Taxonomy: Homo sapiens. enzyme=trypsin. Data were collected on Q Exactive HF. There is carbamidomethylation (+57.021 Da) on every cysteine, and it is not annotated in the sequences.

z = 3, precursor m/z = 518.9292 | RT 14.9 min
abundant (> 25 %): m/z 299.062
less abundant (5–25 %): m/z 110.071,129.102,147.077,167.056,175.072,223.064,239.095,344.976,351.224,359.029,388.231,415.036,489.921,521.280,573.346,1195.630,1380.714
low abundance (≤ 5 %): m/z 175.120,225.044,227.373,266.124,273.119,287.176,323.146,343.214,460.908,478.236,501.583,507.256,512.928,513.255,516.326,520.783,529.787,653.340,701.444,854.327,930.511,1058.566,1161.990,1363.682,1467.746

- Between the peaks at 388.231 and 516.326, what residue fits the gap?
  The two peaks differ by 128.095; this matches lysine (K), residue mass 128.095.

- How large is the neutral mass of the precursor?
  Neutral mass: 1553.766 Da; formula: (m/z − 1.00728) × 3.

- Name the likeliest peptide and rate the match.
  #1 SSGQHQNDKGKNVR (0.99)

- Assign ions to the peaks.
  1195.630: y10 | 573.346: y5 | 1380.714: y12 | 147.077: a2 | 110.071: immonium H | 489.921: y13 3+ | 351.224: y6 2+ | 175.072: b2 | 521.280: y9-NH3 2+ | 388.231: y3 | 930.511: y8 | 460.908: y12 3+ | 287.176: y5 2+ | 512.928: parent-H2O 3+ | 854.327: b8 | 1363.682: y12-NH3 | 513.255: parent-NH3 3+ | 529.787: y9 2+ | 516.326: y4 | 175.120: y1 | 1058.566: y9 | 701.444: y6 | 653.340: y11-H2O 2+ | 520.783: y9-H2O 2+ | 1467.746: y13 | 323.146: int GQH | 273.119: int SGQ